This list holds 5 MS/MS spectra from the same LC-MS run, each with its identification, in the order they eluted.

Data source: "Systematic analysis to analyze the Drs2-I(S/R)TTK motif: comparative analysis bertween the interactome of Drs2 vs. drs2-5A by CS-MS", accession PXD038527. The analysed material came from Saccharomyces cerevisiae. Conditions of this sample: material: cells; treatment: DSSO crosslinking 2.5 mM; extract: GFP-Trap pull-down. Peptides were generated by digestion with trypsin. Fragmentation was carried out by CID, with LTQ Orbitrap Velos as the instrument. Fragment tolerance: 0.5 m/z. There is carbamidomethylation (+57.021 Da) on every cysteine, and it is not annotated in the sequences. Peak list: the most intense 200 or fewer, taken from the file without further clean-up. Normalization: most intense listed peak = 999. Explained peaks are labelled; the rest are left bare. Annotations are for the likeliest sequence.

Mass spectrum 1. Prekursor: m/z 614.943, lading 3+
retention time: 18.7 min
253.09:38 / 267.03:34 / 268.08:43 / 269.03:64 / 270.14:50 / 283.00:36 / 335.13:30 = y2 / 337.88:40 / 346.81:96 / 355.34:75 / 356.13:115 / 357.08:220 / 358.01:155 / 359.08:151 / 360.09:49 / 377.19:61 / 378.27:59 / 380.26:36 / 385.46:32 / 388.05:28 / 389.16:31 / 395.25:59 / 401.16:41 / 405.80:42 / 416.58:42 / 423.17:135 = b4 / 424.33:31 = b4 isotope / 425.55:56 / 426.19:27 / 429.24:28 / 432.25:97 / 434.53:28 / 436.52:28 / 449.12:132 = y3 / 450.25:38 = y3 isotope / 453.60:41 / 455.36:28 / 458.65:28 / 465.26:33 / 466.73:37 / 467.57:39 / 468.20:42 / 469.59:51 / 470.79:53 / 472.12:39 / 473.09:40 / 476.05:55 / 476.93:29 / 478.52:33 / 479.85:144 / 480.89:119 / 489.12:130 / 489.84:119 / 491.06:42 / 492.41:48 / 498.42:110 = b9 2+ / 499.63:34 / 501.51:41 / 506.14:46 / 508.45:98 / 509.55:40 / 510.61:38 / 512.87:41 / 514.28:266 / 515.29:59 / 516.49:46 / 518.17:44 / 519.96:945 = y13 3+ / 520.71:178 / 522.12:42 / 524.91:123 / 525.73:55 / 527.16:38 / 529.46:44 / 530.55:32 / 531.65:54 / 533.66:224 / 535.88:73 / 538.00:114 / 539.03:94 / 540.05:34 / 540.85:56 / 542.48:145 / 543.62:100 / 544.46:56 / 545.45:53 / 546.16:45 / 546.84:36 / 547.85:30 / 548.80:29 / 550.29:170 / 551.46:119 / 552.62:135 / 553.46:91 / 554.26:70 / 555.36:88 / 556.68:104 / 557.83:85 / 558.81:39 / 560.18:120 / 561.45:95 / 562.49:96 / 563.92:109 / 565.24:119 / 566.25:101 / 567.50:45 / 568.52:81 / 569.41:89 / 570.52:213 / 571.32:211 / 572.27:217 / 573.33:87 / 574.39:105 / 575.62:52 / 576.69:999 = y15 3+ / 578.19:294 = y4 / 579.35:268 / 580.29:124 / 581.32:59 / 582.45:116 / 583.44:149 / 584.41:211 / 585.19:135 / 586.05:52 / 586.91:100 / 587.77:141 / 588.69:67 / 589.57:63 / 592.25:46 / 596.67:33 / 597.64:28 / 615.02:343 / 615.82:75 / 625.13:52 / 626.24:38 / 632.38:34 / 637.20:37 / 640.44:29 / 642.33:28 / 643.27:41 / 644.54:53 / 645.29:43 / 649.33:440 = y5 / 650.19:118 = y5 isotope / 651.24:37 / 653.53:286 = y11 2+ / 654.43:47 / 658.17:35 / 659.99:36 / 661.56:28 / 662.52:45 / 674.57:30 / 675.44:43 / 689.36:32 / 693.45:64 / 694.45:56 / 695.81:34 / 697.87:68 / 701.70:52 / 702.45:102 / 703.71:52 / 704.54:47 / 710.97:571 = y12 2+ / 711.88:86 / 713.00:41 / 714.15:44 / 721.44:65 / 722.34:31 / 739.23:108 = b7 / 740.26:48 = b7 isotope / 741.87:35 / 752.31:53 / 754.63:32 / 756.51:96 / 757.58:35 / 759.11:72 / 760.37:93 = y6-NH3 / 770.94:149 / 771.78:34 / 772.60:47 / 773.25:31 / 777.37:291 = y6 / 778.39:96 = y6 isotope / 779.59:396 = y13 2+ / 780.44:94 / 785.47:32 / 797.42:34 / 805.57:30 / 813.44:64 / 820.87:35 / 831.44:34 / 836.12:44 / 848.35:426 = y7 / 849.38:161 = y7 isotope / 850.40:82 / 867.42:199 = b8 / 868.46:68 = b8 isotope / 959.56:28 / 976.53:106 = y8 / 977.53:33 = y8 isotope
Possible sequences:
1) DGLHDSNKQAQAENCR [confident, 99%]
Mods: only the fixed ones
Backbone bonds with an ion: 12 of 15

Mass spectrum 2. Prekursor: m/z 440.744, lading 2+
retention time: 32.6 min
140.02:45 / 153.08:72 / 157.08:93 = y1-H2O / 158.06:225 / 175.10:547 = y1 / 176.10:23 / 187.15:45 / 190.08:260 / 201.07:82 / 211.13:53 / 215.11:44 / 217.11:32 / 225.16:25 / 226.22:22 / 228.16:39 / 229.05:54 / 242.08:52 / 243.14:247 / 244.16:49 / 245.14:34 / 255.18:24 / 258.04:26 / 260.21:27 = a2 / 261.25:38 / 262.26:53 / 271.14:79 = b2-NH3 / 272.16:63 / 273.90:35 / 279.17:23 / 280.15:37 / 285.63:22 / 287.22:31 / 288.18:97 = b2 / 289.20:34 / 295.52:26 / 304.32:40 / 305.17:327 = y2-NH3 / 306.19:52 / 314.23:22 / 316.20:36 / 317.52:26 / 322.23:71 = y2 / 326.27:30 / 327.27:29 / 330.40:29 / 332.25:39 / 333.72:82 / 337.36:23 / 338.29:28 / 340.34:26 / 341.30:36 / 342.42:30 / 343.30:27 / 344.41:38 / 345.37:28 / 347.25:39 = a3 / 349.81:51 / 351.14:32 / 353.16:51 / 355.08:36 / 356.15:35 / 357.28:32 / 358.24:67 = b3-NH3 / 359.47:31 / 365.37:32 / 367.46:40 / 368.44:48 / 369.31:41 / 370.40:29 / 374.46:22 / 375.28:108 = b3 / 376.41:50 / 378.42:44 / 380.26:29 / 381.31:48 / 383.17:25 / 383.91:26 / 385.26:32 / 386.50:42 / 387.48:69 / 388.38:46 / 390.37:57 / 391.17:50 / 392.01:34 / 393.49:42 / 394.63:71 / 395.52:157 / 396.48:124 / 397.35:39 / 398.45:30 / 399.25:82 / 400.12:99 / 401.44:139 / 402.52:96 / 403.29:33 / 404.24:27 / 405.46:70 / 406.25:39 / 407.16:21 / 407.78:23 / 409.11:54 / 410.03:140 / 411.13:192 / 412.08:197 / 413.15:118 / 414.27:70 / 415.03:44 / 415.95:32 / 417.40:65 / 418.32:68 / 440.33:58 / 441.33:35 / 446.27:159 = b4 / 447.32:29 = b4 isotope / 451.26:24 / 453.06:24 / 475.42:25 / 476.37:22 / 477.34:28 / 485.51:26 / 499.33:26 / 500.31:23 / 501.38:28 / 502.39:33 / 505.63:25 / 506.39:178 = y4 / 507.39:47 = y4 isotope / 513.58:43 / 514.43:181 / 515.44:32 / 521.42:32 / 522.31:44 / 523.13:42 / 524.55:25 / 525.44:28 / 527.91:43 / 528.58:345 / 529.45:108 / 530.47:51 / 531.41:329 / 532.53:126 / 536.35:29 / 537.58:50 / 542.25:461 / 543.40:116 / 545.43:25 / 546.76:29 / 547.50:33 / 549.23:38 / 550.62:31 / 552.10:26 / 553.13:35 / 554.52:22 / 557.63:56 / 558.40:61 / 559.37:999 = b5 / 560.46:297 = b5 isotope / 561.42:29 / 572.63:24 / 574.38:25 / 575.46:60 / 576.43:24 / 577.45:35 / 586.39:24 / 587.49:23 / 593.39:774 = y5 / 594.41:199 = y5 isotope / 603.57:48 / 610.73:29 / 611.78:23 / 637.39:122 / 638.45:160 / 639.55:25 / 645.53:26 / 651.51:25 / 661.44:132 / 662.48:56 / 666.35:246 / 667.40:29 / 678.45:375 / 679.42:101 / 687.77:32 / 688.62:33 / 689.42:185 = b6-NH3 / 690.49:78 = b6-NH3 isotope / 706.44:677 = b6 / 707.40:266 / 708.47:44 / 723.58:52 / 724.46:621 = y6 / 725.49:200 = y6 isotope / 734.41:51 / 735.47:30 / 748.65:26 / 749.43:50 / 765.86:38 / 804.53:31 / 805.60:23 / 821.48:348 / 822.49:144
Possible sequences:
1) RMSAIFR [confident, 99%]
Mods: none
Backbone bonds with an ion: 6 of 6

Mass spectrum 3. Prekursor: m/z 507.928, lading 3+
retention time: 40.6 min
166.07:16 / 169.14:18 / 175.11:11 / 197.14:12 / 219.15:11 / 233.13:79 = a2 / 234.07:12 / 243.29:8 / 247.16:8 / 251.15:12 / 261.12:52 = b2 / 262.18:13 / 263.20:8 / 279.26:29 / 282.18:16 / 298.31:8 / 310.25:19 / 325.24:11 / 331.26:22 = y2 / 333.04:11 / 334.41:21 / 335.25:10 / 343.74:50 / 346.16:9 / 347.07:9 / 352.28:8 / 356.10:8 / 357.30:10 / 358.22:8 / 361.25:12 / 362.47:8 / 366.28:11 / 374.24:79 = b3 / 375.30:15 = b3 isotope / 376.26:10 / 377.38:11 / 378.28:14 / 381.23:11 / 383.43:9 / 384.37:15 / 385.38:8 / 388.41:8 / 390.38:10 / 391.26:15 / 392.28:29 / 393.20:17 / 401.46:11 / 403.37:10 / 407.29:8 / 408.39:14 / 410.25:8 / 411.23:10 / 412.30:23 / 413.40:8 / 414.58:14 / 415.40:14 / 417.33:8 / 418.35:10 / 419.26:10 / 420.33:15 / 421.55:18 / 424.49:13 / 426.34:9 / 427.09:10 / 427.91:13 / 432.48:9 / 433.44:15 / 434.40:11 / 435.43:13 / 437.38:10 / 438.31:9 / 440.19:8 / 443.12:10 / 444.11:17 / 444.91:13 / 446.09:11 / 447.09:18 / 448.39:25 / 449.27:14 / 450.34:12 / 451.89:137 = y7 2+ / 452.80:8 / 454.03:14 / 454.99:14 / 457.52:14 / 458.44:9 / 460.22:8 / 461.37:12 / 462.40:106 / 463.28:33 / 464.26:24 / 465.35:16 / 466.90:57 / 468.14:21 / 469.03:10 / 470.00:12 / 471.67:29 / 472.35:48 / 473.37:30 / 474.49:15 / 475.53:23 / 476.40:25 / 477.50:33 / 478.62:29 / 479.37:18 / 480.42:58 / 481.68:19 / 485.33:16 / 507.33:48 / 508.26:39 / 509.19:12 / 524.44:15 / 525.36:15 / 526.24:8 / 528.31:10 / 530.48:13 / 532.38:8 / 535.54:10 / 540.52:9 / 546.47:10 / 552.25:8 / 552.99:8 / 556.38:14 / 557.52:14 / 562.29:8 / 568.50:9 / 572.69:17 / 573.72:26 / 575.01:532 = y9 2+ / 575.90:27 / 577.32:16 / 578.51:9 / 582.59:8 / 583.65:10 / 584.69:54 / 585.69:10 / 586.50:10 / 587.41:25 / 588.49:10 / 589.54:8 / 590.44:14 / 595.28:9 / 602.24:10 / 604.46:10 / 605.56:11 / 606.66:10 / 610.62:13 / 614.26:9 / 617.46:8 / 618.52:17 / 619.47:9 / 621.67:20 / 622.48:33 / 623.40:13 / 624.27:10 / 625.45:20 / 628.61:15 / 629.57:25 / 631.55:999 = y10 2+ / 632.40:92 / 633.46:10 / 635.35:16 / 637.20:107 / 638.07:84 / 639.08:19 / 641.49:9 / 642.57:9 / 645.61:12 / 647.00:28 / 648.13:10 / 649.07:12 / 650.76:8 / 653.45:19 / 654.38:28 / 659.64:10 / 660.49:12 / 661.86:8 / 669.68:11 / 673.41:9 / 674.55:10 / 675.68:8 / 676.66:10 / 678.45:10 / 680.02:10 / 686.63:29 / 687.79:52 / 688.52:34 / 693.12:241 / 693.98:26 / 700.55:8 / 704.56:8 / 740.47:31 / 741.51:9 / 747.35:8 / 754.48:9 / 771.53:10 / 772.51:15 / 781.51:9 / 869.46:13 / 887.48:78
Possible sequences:
1) M[Oxidation]IIFVSEEPERR [confident, 98%]
Mods: oxidation on M1
Backbone bonds with an ion: 4 of 11

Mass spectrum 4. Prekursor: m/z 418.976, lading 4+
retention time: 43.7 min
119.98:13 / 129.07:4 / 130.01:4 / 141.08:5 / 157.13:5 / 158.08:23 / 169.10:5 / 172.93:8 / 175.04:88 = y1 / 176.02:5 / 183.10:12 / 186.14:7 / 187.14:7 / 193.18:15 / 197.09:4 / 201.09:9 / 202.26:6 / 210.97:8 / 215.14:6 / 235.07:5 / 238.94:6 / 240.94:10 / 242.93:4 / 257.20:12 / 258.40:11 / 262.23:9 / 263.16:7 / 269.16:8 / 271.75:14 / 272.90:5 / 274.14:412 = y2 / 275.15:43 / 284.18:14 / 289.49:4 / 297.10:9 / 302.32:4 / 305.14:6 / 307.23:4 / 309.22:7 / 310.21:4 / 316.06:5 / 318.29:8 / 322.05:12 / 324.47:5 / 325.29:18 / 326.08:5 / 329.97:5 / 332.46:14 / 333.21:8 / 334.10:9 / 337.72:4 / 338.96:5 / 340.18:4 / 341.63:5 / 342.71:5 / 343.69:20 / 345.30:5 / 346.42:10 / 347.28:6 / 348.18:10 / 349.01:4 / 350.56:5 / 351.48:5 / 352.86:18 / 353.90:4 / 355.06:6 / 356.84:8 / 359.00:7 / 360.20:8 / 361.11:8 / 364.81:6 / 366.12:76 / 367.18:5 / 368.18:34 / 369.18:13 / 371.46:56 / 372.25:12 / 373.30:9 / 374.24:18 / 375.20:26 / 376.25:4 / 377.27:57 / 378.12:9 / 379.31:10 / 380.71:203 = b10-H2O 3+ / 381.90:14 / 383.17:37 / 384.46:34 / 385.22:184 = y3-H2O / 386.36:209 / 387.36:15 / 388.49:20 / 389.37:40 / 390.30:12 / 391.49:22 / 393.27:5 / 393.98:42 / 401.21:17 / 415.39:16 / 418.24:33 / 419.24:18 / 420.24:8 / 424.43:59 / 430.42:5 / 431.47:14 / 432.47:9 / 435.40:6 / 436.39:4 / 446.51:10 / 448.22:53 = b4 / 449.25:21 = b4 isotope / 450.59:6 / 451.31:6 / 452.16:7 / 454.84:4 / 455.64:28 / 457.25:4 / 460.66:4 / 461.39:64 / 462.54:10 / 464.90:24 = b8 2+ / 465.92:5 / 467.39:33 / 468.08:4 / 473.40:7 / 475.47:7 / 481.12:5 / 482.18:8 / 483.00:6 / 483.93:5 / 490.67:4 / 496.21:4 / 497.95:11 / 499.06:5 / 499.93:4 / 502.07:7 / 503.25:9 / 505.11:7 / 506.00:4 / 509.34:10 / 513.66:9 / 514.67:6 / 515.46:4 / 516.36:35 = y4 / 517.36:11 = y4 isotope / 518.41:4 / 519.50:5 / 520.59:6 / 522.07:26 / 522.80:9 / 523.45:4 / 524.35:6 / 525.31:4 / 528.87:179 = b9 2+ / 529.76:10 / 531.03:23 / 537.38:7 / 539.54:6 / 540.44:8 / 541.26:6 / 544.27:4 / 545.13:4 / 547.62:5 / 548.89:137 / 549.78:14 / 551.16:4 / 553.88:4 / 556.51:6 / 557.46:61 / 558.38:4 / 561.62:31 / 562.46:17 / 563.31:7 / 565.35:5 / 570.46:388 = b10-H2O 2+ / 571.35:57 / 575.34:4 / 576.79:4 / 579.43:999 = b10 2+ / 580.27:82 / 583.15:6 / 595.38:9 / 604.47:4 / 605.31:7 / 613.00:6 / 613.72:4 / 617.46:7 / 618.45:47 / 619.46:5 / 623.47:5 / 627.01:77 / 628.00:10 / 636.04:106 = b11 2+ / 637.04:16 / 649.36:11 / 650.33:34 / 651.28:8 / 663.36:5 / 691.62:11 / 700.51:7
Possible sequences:
1) FGKDFPHVQTLEVR [confident, 99%]
Mods: none
Backbone bonds with an ion: 7 of 13

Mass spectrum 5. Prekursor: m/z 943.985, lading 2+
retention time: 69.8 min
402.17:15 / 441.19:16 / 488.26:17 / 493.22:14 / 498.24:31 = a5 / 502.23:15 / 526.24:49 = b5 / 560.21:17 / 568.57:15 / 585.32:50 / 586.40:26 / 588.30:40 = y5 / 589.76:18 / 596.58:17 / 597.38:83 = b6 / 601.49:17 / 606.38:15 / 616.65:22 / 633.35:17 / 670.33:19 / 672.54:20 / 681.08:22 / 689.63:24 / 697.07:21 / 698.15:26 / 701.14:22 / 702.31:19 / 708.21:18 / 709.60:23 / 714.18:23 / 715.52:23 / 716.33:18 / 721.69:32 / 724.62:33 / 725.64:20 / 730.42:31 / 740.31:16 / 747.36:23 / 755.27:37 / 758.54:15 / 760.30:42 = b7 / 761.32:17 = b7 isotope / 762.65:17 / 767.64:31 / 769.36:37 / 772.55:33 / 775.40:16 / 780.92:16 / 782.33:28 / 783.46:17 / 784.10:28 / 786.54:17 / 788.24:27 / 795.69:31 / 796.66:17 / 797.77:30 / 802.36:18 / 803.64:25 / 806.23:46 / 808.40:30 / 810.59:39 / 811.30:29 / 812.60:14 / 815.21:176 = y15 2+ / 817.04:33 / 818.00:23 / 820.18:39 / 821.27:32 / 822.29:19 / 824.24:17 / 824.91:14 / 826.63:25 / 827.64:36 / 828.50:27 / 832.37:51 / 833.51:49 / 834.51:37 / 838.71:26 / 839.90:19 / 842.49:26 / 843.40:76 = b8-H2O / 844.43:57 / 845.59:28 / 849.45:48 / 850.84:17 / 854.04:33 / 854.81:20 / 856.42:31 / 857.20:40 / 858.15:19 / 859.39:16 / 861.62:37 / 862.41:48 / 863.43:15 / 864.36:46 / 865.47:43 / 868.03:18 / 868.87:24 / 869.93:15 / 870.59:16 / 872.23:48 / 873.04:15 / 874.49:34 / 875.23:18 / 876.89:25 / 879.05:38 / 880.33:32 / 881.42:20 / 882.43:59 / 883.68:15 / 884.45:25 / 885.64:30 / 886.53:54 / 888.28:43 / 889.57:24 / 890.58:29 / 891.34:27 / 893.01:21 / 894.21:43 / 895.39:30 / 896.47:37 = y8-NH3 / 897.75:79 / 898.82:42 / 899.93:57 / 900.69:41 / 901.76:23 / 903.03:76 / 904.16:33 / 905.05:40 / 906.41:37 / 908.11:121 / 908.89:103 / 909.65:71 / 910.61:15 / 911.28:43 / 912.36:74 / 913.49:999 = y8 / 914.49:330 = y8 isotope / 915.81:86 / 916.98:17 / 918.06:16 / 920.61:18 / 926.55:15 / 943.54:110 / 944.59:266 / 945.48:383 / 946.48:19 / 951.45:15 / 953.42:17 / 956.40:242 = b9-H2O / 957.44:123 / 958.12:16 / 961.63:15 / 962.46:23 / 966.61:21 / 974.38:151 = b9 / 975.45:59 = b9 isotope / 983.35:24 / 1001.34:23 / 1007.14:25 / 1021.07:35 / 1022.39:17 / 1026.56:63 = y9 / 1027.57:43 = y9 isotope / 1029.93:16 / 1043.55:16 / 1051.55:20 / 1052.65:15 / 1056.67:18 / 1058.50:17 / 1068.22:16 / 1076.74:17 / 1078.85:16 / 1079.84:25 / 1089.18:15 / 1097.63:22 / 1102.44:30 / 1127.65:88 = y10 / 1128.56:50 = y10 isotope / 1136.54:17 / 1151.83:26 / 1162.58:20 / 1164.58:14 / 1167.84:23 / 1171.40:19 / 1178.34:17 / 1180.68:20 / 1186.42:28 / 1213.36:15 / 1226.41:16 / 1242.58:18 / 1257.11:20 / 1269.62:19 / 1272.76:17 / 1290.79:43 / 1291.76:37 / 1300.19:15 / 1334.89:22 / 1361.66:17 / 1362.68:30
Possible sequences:
1) [Gln->pyro-Glu]-QFPGIAYTIPDLDAQVR [confident, 99%]
Mods: cyclisation to pyroglutamate on the N-terminus
Backbone bonds with an ion: 7 of 16